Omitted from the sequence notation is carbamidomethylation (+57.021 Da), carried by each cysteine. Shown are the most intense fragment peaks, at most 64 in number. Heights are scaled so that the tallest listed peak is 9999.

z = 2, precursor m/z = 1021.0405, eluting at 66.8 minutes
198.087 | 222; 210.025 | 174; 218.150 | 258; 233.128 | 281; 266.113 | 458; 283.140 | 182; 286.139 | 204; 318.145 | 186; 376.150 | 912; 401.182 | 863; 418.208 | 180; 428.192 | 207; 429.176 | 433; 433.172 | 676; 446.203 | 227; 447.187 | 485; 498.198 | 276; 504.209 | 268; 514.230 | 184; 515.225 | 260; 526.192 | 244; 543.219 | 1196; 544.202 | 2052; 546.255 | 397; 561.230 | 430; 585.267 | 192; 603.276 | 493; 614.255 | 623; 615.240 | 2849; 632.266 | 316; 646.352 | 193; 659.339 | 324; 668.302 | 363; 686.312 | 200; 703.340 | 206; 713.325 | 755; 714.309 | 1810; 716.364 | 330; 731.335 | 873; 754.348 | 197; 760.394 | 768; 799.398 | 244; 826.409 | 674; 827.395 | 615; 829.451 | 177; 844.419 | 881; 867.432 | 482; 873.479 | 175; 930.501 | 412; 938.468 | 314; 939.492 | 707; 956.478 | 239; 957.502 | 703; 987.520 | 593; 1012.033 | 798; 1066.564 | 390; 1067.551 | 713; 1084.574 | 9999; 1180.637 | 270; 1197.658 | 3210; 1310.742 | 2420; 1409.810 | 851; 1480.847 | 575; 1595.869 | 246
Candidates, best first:
1. QGPYDAVILPGGLGGSNNLAK [0.99]
Calculated mass: 2040.0640 Da | Precursor mass error: +1.2 ppm | Backbone bonds with an ion: 13 of 20 | Stretches of unproven order: Q1-P3, S16-L19, A20-K21
Interpreted peaks:
mz,ion
1084.57,y12
1197.66,y13
615.24,b6-NH3
1310.74,y14
544.20,b5-NH3
714.31,b7-NH3
543.22,b5-H2O
376.15,int(PYD)
844.42,b8
731.34,b7
1409.81,y15
1012.03,prec-H2O²⁺
760.39,y8
713.33,b7-H2O
1067.55,y12-NH3
939.49,b9-H2O
957.50,b9
433.17,int(GPYD)
826.41,b8-H2O
614.26,b6-H2O
827.40,b8-NH3
987.52,y11
1480.85,y16
447.19,int(PYDA)
266.11,b3-NH3
429.18,b4-NH3
561.23,b5
930.50,y10
546.26,int(PYDAV)
1066.56,y12-H2O
659.34,int(PYDAVI)
632.27,b6
1180.64,y13-NH3
218.15,y2
1595.87,y17
446.20,b4
428.19,b4-H2O
703.34,a7
286.14,int(DAV)
646.35,y6
318.15,int(GPY)
283.14,b3
418.21,a4
873.48,y9

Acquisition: Taxonomy: Porites lobata. Digest: trypsin. Instrument = Q Exactive; fragmentation = HCD.